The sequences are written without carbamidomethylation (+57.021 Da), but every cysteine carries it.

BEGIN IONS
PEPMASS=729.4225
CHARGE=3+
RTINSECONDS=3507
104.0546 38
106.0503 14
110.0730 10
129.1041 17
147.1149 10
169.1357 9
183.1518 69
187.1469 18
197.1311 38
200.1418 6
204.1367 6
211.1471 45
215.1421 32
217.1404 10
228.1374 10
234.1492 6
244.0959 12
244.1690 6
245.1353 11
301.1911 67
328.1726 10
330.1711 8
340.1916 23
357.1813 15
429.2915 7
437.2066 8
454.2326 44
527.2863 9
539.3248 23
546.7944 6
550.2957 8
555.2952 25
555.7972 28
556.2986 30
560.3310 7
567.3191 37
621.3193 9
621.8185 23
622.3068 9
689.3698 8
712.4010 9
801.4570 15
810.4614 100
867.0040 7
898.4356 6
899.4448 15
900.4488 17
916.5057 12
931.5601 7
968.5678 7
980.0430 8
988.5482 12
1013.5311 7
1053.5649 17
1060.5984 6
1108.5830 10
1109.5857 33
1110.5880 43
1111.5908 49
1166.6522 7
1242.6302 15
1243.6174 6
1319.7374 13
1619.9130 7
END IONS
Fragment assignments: 147.11 (y1) | 204.14 (y2) | 301.19 (y3) | 429.29 (y4) | 560.33 (y5) | 689.37 (y6) | 916.51 (y8) | 1053.56 (y9) | 527.29 (y9(2+)) | 1166.65 (y10) | 712.40 (y13(2+)) | 1619.91 (y15) | 810.46 (y15(2+)) | 867.00 (y16(2+)) | 988.55 (y18(2+)) | 211.15 (b2) | 340.19 (b3) | 454.23 (b4) | 567.32 (b5) | 129.10 (y1-18) | 801.46 (y15-18(2+)) | 980.04 (y18-17(2+)) | 437.21 (b4-17) | 550.30 (b5-17) | 183.15 (a2) | 539.32 (a5) | 169.14 (internal PV-28) | 197.13 (internal PV) | 200.14 (internal NI-28) | 228.14 (internal NI) | 244.10 (internal EN) | 357.18 (internal LEN) | 104.05 (M immonium) | 110.07 (H immonium)
Putative peptide: PLENIPVGTVIHNIEMKPGK, 0.90
Calculated monoisotopic mass: 2185.1929 Da
Bonds covered: 14 of 19
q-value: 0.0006
Observed mass: 2185.246 Da
Cleavage: one end was not made by the enzyme

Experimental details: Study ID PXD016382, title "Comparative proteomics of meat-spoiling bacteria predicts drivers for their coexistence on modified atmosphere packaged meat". Conditions of this sample: material: bacterial cells; medium: meat simulation medium; time: exponential growth phase. Peptides were generated by digestion with trypsin. Acquisition: HCD on Q Exactive HF-X.